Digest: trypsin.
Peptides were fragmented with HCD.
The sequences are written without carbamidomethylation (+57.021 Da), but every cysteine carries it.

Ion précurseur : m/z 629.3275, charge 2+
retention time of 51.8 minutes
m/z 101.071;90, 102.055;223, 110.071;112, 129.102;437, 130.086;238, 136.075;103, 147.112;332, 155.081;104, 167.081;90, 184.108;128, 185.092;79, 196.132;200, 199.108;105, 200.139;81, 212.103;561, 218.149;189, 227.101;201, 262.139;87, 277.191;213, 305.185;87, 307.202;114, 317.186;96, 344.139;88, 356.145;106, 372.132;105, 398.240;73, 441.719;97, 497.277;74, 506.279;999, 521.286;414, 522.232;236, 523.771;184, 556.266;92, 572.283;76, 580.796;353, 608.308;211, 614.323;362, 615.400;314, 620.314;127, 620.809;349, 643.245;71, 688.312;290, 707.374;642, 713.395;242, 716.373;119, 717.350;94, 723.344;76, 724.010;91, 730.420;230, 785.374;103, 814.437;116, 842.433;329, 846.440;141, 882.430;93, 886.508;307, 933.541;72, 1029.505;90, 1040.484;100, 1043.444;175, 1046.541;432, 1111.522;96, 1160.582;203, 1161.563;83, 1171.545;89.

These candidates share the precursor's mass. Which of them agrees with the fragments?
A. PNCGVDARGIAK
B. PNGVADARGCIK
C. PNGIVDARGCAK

Option A. Matches among the b and y ions: 15 for A, 8 for B and 10 for C.

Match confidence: 90%
Peak labels: 129.102 is y1-H2O; 130.086 is y1-NH3; 147.112 is y1; 184.108 is a2; 200.139 is y2-H2O; 212.103 is b2; 218.149 is y2; 344.139 is a3; 372.132 is b3; 523.771 is y10++; 556.266 is b11++; 572.283 is y11-NH3++; 580.796 is y11++; 615.400 is y6; 620.314 is precursor-H2O++; 620.809 is precursor-NH3++; 643.245 is b6; 713.395 is y7-NH3; 730.420 is y7; 886.508 is y9; 1029.505 is y10-NH3; 1040.484 is b10; 1046.541 is y10; 1111.522 is b11; 1160.582 is y11